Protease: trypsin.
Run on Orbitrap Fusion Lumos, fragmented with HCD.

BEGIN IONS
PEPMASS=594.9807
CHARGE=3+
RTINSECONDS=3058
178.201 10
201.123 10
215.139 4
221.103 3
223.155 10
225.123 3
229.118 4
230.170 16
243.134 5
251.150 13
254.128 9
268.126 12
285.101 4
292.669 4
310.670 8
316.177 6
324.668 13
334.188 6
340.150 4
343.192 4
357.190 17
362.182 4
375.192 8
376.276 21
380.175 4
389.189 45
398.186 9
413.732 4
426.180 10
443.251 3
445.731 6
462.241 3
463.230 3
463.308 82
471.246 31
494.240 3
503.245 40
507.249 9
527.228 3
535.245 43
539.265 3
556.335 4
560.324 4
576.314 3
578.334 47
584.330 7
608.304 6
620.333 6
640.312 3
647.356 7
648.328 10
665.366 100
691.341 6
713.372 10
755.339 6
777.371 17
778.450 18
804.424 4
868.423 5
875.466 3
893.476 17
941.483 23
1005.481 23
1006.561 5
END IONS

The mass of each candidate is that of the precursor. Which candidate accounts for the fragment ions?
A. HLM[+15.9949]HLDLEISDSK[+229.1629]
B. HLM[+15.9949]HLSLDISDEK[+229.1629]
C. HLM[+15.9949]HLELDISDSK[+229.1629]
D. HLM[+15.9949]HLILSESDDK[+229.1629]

The answer is C. Matched b and y fragment ions: 13 for A, 9 for B, 18 for C and 7 for D.

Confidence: 99%
Fragment assignments:
| m/z | ion |
|---|---|
| 201.123 | int(IS) |
| 215.139 | int(LE-CO) |
| 223.155 | a2 |
| 225.123 | int(LE-H2O) |
| 229.118 | int(LD) |
| 230.170 | tag ion |
| 243.134 | int(LE) |
| 251.150 | b2 |
| 268.126 | b4^2+ |
| 285.101 | int(M[+15.9949]H) |
| 324.668 | b5^2+ |
| 334.188 | b3-CH4SO |
| 376.276 | y1 |
| 380.175 | b3-H2O |
| 389.189 | b6^2+ |
| 398.186 | b3 |
| 445.731 | b7^2+ |
| 463.308 | y2 |
| 471.246 | b4-CH4SO |
| 494.240 | b8-H2O^2+ |
| 503.245 | b8^2+ |
| 507.249 | a4 |
| 527.228 | int(M[+15.9949]HLE) |
| 535.245 | b4 |
| 560.324 | y3-H2O |
| 578.334 | y3 |
| 584.330 | b5-CH4SO |
| 620.333 | a5 |
| 647.356 | y4-H2O |
| 648.328 | b5 |
| 665.366 | y4 |
| 713.372 | b6-CH4SO |
| 777.371 | b6 |
| 778.450 | y5 |
| 875.466 | y6-H2O |
| 893.476 | y6 |
| 941.483 | b8-CH4SO |
| 1005.481 | b8 |
| 1006.561 | y7 |